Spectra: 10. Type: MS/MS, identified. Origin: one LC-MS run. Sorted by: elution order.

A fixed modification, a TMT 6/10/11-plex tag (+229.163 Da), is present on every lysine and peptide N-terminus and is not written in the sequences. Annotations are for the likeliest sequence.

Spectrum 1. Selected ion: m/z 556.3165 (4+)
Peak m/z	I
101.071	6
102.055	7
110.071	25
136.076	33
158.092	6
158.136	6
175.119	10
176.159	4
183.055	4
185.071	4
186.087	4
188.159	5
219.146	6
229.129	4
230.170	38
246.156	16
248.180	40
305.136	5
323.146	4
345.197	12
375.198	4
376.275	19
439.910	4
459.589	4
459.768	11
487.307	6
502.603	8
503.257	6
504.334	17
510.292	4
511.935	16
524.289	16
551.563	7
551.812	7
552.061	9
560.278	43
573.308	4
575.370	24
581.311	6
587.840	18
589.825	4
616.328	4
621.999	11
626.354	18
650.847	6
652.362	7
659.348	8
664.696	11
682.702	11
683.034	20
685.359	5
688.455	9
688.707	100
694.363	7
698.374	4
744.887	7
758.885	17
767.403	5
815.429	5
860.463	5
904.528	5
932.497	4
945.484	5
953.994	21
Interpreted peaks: imm(Q) (101.07), imm(E) (102.06), intact tag (230.17), b1+ (345.20), y1+ (376.28), b7+++ (439.91), b4++ (459.77), y2-NH3+ (487.31), y2+ (504.33), b9+++ (511.94), b5++ (524.29), parent-H2O++++ (551.56), parent-NH3++++ (551.81), parent-NH3++++ isotope (552.06), b11+++ (573.31), y3+ (575.37), b6++ (581.31), y8++ (587.84), y12+++ (626.35), b7-NH3++ (650.85), y9++ (652.36), y4+ (688.46), b8-NH3++ (694.36), b9-NH3++ (758.89), b9++ (767.40), b10-NH3++ (815.43), y6+ (904.53)
Suggested sequence: DSKEENRSEIAQK via the M+1 peak 99%
Monoisotopic mass: 2220.2319 Da | Matched intensity: 40% | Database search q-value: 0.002 | Protein: High molecular weight rhoptry protein 2 (RhopH2, Q8I060) | Species: Plasmodium falciparum

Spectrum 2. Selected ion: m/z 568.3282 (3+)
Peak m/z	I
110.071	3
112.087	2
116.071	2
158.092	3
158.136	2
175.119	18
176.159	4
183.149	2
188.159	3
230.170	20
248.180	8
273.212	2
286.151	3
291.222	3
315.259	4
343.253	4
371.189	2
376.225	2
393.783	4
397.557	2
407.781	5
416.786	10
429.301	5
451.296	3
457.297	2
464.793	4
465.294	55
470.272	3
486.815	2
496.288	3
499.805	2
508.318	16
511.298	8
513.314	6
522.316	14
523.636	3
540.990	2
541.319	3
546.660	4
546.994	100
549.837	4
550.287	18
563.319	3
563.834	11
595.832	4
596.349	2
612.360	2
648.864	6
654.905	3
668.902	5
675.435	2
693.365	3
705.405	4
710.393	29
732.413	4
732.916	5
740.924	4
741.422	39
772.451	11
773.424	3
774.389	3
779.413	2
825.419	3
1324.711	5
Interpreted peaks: imm(R-NH3) (112.09), y1-NH3+ (158.09), y1+ (175.12), intact tag (230.17), y2-NH3+ (286.15), a1+ (315.26), b1+ (343.25), b3++ (407.78), a2+ (429.30), b2+ (457.30), b4++ (465.29), y4-NH3+ (496.29), y4+ (513.31), b5++ (522.32), parent-CH4SO+++ (546.99), b6++ (595.83), y5-CH4SO+ (596.35), y6-CH4SO+ (710.39), y6+ (774.39), y7-CH4SO+ (825.42)
Suggested sequence: INKN(+0.98)NM(+15.99)PLQR 98%
Monoisotopic mass: 1701.9602 Da | Matched intensity: 55% | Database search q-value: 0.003 | Protein: Rhoptry-associated leucine zipper-like protein 1 (ralp1, A0A193PDH1) | Species: Plasmodium falciparum

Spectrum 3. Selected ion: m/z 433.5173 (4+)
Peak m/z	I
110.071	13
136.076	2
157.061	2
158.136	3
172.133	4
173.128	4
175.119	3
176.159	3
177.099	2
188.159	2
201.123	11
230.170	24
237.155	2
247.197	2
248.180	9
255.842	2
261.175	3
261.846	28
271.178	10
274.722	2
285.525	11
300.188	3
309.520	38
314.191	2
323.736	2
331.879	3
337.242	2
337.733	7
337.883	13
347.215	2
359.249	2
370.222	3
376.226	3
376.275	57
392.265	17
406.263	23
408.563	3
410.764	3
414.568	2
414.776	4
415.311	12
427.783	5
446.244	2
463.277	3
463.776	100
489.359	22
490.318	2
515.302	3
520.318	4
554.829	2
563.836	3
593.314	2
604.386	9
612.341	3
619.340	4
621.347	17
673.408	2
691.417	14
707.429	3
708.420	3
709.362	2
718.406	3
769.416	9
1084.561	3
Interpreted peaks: imm(H) (110.07), internal-IS-CO (173.13), internal-IS (201.12), intact tag (230.17), b3+++ (271.18), b4+++ (309.52), b2++ (337.73), b5+++ (347.22), y1-NH3+ (359.25), b6+++ (376.23), y1+ (376.28), b3++ (406.26), b7+++ (414.57), b4++ (463.78), y2+ (489.36), b5++ (520.32), b6-H2O++ (554.83), b6++ (563.84), y3+ (604.39), b7-H2O++ (612.34), b7++ (621.35), y4-H2O+ (673.41), y4+ (691.42)
Suggested sequence: KSHDISDIK via the M+1 peak 99%
Monoisotopic mass: 1729.0343 Da | Matched intensity: 66% | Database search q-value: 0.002 | Protein: Rhoptry-associated leucine zipper-like protein 1 (ralp1, A0A193PDH1) | Species: Plasmodium falciparum

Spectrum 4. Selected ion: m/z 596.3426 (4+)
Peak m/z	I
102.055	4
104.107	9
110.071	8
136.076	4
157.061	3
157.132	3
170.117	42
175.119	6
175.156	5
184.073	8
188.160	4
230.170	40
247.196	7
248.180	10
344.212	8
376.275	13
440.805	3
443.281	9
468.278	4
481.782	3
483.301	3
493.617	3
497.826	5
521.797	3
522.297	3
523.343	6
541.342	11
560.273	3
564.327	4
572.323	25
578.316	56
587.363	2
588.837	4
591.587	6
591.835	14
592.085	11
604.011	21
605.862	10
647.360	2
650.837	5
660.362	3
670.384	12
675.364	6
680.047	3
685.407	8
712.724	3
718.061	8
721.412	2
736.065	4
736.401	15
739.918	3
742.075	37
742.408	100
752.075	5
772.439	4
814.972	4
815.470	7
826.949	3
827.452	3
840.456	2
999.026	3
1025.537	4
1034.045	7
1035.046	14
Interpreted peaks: imm(E) (102.06), intact tag (230.17), b1+ (344.21), y1+ (376.28), y3++ (440.81), b2+ (443.28), y4++ (497.83), b7++ (521.80), b7++ isotope (522.30), y2+ (523.34), y5++ (541.34), b3+ (572.32), parent-H2O++++ (591.59), parent-NH3++++ (591.84), parent-NH3++++ isotope (592.09), y11+++ (604.01), y6++ (605.86), b9++ (650.84), y7++ (670.38), y13+++ (680.05), b4+ (685.41), y8-NH3++ (739.92), b5+ (772.44), y10-NH3++ (840.46)
Suggested sequence: NVELSNREESNKFK via the M+1 peak 99%
Monoisotopic mass: 2380.3319 Da | Matched intensity: 35% | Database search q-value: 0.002 | Protein: DNA topoisomerase 2 (TopoII, Q7Z2D0) | Species: Plasmodium falciparum

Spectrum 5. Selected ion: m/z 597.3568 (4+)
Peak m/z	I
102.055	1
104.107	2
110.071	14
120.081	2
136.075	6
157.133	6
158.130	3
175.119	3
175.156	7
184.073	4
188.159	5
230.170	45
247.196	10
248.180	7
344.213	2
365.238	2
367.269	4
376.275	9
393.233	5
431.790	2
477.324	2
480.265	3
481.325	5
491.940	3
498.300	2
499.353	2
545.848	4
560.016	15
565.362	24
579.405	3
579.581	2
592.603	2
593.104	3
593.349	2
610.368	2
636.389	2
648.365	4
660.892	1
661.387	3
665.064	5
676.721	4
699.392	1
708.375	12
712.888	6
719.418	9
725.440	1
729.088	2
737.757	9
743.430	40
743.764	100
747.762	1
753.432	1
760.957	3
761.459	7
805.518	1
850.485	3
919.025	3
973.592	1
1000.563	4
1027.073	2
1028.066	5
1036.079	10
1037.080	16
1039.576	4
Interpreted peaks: imm(E) (102.06), imm(Y) (136.08), intact tag (230.17), a1+ (365.24), y2++ (367.27), y1+ (376.28), b1+ (393.23), y3++ (431.79), b2+ (480.27), y4++ (481.33), y5++ (545.85), y8+++ (560.02), parent-H2O++++ (592.60), b3+ (593.35), y6++ (610.37), b7++ (648.37), y7++ (660.89), y7++ isotope (661.39), y11+++ (665.06), b4+ (708.38), b8++ (712.89)
Suggested sequence: YSIDKTEEVEKK via the M+1 peak 99%
Monoisotopic mass: 2384.3974 Da | Matched intensity: 29% | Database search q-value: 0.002 | Protein: E3 ubiquitin-protein ligase CHIP (PF3D7_0707700, Q8IC12) | Species: Plasmodium falciparum

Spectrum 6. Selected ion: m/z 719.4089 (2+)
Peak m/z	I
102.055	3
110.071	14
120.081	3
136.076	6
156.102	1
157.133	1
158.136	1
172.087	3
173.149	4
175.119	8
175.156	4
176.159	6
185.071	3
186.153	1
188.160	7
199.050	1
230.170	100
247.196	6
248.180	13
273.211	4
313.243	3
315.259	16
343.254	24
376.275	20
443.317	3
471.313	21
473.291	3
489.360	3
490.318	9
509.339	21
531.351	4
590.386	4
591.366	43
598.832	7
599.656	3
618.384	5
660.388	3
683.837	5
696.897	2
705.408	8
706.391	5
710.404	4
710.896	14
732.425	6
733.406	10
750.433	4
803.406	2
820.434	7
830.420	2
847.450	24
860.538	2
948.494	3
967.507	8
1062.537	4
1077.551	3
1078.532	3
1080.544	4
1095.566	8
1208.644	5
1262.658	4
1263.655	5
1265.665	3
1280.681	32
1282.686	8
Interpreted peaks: imm(F) (120.08), intact tag (230.17), a1+ (315.26), b1+ (343.25), y1+ (376.28), a2+ (443.32), b2+ (471.31), y2-NH3+ (473.29), y2+ (490.32), a3+ (590.39), y3+ (591.37), b3+ (618.38), y4+ (706.39), parent-H2O++ (710.40), parent-NH3++ (710.90), b4+ (732.43), y5-NH3+ (803.41), y5+ (820.43), b5-NH3+ (830.42), b5+ (847.45), b6+ (948.49), y6+ (967.51), b7+ (1062.54), y7-H2O+ (1077.55), y7-NH3+ (1078.53), y7+ (1095.57)
Suggested sequence: LQFNN(+0.98)TNK 95%
Monoisotopic mass: 1436.8029 Da | Matched intensity: 61%

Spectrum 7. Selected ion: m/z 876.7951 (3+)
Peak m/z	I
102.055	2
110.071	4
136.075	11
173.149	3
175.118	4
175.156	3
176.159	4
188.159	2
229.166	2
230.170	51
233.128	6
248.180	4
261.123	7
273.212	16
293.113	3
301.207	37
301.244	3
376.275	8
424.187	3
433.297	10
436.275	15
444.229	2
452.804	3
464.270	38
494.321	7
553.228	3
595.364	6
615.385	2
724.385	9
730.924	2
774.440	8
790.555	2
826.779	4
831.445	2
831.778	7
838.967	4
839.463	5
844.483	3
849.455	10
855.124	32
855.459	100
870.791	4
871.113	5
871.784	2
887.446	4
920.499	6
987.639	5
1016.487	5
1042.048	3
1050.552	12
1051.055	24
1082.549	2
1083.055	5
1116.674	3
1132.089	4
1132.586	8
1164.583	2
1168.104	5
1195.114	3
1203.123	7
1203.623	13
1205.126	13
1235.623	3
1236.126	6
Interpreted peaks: imm(E) (102.06), imm(Y) (136.08), intact tag (230.17), a1+ (273.21), b1+ (301.21), y1+ (376.28), internal-YPY (424.19), y2+ (433.30), a2+ (436.28), y4++ (452.80), b2+ (464.27), internal-PYYE (553.23), b4+ (724.39), y3+ (790.56), parent-CH4SO+++ (855.12), parent-CH4SO+++ isotope (855.46), b5+ (887.45), y5-CH4SO+ (987.64), b6+ (1016.49), y15-CH4SO++ (1050.55), y15-CH4SO++ isotope (1051.06), y15++ (1082.55), y15++ isotope (1083.06), y6-CH4SO+ (1116.67)
Suggested sequence: AYPYYESSGSLEM(+15.99)NKGK via the M+1 peak 99%
Monoisotopic mass: 2626.3557 Da | Matched intensity: 68% | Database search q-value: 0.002 | Protein: Phosphoinositide-binding protein, putative (PF3D7_0704400, Q8IC26) | Species: Plasmodium falciparum

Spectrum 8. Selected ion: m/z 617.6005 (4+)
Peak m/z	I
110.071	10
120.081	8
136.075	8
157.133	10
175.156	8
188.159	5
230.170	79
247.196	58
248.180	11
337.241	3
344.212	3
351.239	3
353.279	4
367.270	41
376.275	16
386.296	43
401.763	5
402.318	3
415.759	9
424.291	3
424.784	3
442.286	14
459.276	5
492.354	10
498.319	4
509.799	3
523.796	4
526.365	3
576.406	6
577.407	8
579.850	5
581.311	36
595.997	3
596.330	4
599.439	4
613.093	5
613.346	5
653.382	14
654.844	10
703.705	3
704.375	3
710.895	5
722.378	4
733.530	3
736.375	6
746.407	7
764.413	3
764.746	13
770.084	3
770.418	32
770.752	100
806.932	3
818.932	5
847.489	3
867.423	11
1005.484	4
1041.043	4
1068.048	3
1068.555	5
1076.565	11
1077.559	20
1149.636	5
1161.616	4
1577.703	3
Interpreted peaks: imm(F) (120.08), imm(Y) (136.08), intact tag (230.17), b1+ (344.21), b2++ (351.24), y2++ (367.27), y1+ (376.28), b3++ (415.76), y3++ (424.78), b4++ (459.28), y4++ (498.32), b5++ (523.80), y5++ (579.85), b6++ (581.31), parent-NH3++++ (613.09), parent-NH3++++ isotope (613.35), y6++ (653.38), b7++ (654.84), y7++ (710.90), y2+ (733.53), b8++ (736.38), y9++ (818.93), b10++ (867.42), b6+ (1161.62)
Suggested sequence: NKESEDFYFDKK via the M+1 peak 99%
Monoisotopic mass: 2465.3614 Da | Matched intensity: 39% | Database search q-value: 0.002 | Protein: Signal recognition particle subunit SRP68 (PF3D7_0621900, C6KT56) | Species: Plasmodium falciparum

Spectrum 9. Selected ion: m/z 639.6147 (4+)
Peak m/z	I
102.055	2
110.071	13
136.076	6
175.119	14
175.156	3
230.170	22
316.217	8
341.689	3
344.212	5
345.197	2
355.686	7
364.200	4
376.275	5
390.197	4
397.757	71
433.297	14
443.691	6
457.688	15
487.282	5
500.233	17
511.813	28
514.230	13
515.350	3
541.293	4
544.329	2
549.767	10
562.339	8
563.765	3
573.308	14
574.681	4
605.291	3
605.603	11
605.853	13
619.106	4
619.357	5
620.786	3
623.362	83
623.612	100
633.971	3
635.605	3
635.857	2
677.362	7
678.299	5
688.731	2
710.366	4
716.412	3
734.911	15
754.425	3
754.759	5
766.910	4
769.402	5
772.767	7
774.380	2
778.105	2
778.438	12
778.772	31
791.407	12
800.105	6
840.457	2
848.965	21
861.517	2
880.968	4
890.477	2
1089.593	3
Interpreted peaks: imm(E) (102.06), imm(Y) (136.08), y1+ (175.12), intact tag (230.17), a1+ (316.22), b1+ (344.21), y4++ (397.76), y6++ (511.81), y2-NH3+ (515.35), b3-CH4SO+ (541.29), y10+++ (574.68), b3+ (605.29), parent-CH4SO++++ (623.36), parent-CH4SO++++ isotope (623.61), y13+++ (688.73), b9++ (766.91), b5-CH4SO+ (769.40), y10++ (861.52), b11++ (880.97)
Suggested sequence: NM(+15.99)NVELNKDLDYVKR via the M+1 peak 99%
Monoisotopic mass: 2553.4193 Da | Matched intensity: 53% | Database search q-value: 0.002 | Protein: Eukaryotic translation initiation factor subunit eIF2A, putative (PF3D7_1019000, Q8IJL2) | Species: Plasmodium falciparum

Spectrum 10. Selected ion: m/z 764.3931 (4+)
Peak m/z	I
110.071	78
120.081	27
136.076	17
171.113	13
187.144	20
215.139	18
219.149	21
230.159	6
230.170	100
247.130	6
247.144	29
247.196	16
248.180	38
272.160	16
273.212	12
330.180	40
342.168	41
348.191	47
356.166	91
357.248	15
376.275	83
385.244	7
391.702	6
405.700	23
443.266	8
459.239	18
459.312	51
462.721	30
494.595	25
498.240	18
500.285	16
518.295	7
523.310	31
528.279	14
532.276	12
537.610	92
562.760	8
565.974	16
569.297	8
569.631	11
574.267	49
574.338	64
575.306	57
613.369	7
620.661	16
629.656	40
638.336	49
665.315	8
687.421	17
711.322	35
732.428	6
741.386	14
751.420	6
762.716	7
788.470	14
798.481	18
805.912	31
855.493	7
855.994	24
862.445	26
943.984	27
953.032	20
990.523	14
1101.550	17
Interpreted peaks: imm(H) (110.07), imm(Y) (136.08), internal-TL-CO (187.14), internal-TL (215.14), intact tag (230.17), b4++ (356.17), y1+ (376.28), b5++ (405.70), b2+ (459.24), y2-CH4SO+ (459.31), b6++ (462.72), b9+++ (494.60), b7++ (498.24), y2+ (523.31), b10+++ (537.61), b8++ (562.76), b3+ (574.27), y3-CH4SO+ (574.34), b11+++ (575.31), b12+++ (629.66), y3+ (638.34), y4-CH4SO+ (687.42), b4+ (711.32), b9++ (741.39), y4+ (751.42), y5-CH4SO+ (788.47), b10++ (805.91), b11++ (862.45), b12++ (943.98), y7-CH4SO+ (990.52), b15++ (1101.55)
Suggested sequence: NDDHVNAEKEIYISDTLDM(+15.99)K via the M+1 peak 90%
Monoisotopic mass: 3052.5632 Da | Matched intensity: 68% | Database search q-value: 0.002 | Protein: Sentrin-specific protease 2, putative (PF3D7_0801700, C0H4Y4) | Species: Plasmodium falciparum

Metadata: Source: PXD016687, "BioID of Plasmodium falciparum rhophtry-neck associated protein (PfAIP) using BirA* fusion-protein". Sample species: Plasmodium falciparum. The study characterises the rhoptry protein ARO and its interacting protein AIP in Plasmodium falciparum and their role in red blood cell invasion. Proximity biotinylation (DiQ-BioID) was used: parasites expressing PfAIP-2xFKBP-GFP and a mCherry-FRB-BirA* ligase were split into rapalog-treated and untreated cultures, biotinylated proteins were enriched and compared by TMT labelling. Sample conditions: material: schizont-infected erythrocytes; genotype: PfAIP-2xFKBP-GFP with mCherry-FRB-BirA* ligase; extract: streptavidin enrichment of biotinylated proteins; method: TMT labelling, nanoLC-MS/MS Q Exactive Plus, positive DDA; mixed samples: rapalog-treated and untreated. Enzymatic digestion was performed using trypsin.